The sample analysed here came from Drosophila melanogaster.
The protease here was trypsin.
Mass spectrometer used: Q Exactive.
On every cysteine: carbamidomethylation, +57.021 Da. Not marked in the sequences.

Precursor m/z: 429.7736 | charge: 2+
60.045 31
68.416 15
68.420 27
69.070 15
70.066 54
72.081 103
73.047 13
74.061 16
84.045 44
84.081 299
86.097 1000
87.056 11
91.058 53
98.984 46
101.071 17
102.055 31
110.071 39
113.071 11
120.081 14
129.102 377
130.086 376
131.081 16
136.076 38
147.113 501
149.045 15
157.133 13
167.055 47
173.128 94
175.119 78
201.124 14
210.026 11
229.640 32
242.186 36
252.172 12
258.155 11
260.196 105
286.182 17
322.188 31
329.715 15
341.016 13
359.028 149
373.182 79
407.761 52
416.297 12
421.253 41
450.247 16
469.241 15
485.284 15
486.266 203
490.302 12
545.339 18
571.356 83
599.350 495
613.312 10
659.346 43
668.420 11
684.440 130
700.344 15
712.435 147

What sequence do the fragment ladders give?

The neutral mass is 857.533 Da for the 2+ precursor at m/z 429.7736.

Reading from the N-terminal end, the b series starts at a proton (1.007):
b2 258.155: +257.148 = a gap consistent with E + K, or R + T
b3 373.182: +115.027 = D
b4 486.266: +113.084 = L/I
b5 599.350: +113.084 = L/I
b6 712.435: +113.085 = L/I
The last b ion falls 128.09 short of MH+ minus water, which corresponds to K

What the steps support is (257.148 Da)DLLLK; they leave the rest open. Any L could be I.

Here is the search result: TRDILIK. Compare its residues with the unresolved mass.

257.148 = TR (calculated 257.149)
Peptide mass: 857.533 Da (calculated).

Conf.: 95%
Fragment matches:
y1: 147.113
y2: 260.196
b2: 258.155
b3: 373.182
b4: 486.266
b5: 599.350
b6: 712.435
y1-H2O: 129.102
y1-NH3: 130.086
y2-H2O: 242.186
b4-NH3: 469.241
a1: 74.061
a5: 571.356
a6: 684.440
imm(K-NH3): 84.081
imm(L/I): 86.097